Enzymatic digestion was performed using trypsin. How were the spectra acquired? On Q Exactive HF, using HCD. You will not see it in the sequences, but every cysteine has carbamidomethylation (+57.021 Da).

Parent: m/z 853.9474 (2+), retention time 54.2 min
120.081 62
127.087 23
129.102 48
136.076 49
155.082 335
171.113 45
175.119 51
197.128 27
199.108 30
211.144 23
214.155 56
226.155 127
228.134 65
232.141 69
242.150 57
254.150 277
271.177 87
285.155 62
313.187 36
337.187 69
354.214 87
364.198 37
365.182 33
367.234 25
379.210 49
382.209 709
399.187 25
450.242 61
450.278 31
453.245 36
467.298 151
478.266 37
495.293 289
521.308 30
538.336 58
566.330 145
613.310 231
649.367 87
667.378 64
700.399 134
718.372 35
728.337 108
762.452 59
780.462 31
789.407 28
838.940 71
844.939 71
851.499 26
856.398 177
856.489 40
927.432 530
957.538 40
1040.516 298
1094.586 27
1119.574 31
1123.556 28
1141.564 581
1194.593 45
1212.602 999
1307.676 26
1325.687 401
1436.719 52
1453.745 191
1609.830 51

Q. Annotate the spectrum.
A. imm F 120.081, a2 127.087, imm Y 136.076, b2 155.082, y1 175.119, int(QI-CO) 214.155, a3 226.155, int(VQ) 228.134, y2 232.141, int(QI) 242.150, b3 254.150, int(GVQ) 285.155, int(QIA) 313.187, a4 354.214, b4-H2O 364.198, b4-NH3 365.182, y3 379.210, b4 382.209, y4 450.242, a5 467.298, b5-NH3 478.266, b5 495.293, a6 538.336, b6 566.330, y5 613.310, b7-H2O 649.367, b7 667.378, y13-H2O²⁺ 718.372, y6 728.337, b8-H2O 762.452, b8 780.462, prec-H2O²⁺ 844.939, b9 851.499, y7 856.398, y8 927.432, y9 1040.516, b11 1094.586, y10-H2O 1123.556, y10 1141.564, y11-H2O 1194.593, y11 1212.602, y12-H2O 1307.676, y12 1325.687, y13-NH3 1436.719, y13 1453.745, y15 1609.830

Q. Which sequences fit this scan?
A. PGVQIATLAQDYAFGR
Certainty: 99%
Close rivals: -

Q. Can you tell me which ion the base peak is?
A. The peak at m/z 1212.602 is y11: the last 11 residues (ATLAQDYAFGR), charge 1+.

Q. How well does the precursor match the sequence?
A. The m/z calculates to 853.9467, so the error is +0.9 ppm.

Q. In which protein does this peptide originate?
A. ABC transporter permease (H16_A2257, Q0K9G7), residues 163 to 178.

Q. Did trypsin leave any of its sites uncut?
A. There are none.